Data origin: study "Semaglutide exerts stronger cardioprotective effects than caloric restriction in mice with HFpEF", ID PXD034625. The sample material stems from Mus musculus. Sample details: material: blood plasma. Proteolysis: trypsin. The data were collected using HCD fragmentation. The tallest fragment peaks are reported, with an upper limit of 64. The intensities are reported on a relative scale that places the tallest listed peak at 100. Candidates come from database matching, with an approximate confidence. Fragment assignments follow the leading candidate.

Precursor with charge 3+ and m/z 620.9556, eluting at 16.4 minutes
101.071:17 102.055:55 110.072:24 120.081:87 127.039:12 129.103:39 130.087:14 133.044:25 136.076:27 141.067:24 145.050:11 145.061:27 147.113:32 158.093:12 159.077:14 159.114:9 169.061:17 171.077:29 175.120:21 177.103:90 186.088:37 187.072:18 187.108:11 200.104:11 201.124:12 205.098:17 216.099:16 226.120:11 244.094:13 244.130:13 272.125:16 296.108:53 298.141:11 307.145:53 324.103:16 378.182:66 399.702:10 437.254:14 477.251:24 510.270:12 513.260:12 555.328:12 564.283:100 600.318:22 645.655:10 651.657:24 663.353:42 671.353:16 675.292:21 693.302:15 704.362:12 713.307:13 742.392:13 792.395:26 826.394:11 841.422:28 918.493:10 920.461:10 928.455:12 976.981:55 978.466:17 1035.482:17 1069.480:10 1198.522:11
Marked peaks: 102.06 Imm-E, 110.07 Imm-H, 129.10 y1-H2O, 130.09 y1-NH3, 133.04 Imm-C(cam), 147.11 y1, 158.09 a2, 169.06 b2-NH3, 186.09 b2, 244.09 int GGE, 307.15 y2, 378.18 y3, 477.25 y4, 564.28 y5, 663.35 y6, 713.31 b6, 792.40 y7, 826.39 b7, 978.47 y9, 1035.48 y10, 1069.48 b10, 1198.52 b11
Top hit: ANLM(diox)HNLGGEEVSVAC(cam)K
Confidence: probable, 85%
Modifications: dioxidation on M4 and carbamidomethylation on C16
Intensity explained: 43%
Bond coverage: 11 of 16
Taxon: Mus musculus
Precursor neutral mass: 1859.845 Da
Order taken from the database: A1-N2, L3-N6, G9-E10